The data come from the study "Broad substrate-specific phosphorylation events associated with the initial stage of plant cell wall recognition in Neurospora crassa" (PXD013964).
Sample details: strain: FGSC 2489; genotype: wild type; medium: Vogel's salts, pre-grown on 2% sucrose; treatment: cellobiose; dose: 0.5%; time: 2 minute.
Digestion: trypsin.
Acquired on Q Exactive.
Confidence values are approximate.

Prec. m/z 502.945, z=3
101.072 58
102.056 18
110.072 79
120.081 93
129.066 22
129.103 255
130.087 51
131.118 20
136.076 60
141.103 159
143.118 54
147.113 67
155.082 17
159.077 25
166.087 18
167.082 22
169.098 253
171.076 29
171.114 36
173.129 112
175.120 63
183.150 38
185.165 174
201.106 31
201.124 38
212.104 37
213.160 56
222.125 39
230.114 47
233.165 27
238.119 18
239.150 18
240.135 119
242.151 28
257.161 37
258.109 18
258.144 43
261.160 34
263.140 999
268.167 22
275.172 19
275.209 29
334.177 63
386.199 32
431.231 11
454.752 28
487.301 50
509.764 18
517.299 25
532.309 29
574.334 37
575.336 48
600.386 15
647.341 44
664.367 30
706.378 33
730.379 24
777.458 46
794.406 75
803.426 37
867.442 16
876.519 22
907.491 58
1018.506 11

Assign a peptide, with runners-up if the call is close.
IVASTQLFDEQKK 0.99

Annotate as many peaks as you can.
y1 at 147.113; y2 at 275.209; y4 at 532.309; y5 at 647.341; y6 at 794.406; y7 at 907.491; b2 at 213.160; y1-H2O at 129.103; y1-NH3 at 130.087; y4-NH3^2 at 258.144; y8-NH3^2 at 509.764; a2 at 185.165; imm. Q at 101.072; imm. E at 102.056; imm. F at 120.081

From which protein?
Ca3427-like PBP 2 domain-containing protein (NCU07738, Q7S0V4), residues 213 to 225.

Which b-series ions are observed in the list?
b2.

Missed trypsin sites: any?
Missed cleavage count: 1; located after K12.